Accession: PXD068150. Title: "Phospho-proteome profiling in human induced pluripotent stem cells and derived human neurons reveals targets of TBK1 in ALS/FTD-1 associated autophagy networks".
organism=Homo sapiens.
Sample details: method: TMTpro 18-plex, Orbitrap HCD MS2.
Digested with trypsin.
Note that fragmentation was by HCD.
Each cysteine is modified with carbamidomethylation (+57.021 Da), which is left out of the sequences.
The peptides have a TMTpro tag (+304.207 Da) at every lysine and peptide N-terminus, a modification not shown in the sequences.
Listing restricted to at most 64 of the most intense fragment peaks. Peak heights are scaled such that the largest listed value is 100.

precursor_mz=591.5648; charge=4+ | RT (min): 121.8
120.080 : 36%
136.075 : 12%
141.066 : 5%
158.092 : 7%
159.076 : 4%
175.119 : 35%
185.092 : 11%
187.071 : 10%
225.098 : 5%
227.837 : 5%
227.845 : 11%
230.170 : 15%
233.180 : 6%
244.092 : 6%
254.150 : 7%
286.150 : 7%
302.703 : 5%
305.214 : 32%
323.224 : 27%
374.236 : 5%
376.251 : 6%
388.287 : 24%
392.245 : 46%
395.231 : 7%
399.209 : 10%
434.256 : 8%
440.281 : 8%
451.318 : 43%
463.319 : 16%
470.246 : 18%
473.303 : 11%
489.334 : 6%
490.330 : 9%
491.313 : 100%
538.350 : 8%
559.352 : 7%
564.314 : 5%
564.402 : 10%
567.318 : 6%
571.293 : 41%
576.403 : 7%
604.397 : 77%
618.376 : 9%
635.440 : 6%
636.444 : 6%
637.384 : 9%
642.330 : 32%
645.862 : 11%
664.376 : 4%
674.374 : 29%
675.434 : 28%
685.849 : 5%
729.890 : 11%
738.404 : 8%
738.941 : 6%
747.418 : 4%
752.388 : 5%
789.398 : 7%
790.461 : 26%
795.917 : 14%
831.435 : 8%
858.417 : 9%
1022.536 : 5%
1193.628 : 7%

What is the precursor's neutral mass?
First m/z − 1.00728, then × 4: 2362.230 Da.

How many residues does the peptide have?
16 residues.

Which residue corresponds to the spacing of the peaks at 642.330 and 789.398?
For a gap of 147.068, the match is phenylalanine (F), with residue mass 147.068.

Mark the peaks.
immonium F = 120.080 | int AS-H2O = 141.066 | y_1-NH3 = 158.092 | int AS = 159.076 | y_1 = 175.119 | int AD = 187.071 | int SH = 225.098 | int DQ = 244.092 | y_5 2+ = 286.150 | cleaved tag = 305.214 | b_1 = 392.245 | y_3 = 399.209 | a_2 = 463.319 | y_4 = 470.246 | b_2-H2O = 473.303 | int GK = 490.330 | b_2 = 491.313 | y_5 = 571.293 | a_3 = 576.403 | b_3 = 604.397 | y_6 = 642.330 | y_9-H3PO4 2+ = 645.862 | y_10-H3PO4 2+ = 674.374 | b_4 = 675.434 | y_9-H2O 2+ = 685.849 | y_11-H3PO4 2+ = 738.404 | b_9-H3PO4 2+ = 738.941 | y_7 = 789.398 | b_5 = 790.461 | y_12-H3PO4 2+ = 795.917 | y_13-H3PO4 2+ = 831.435 | y_8-H3PO4 = 858.417

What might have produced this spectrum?
SVLADQGKS(+79.97)FATASHR 99%

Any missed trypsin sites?
Cleavage was missed after K8, for a total of 1.

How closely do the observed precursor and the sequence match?
That is an error of +0.4 ppm, since the calculated m/z is 591.5646.

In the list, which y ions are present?
y1, y3, y4, y5, y6 and y7.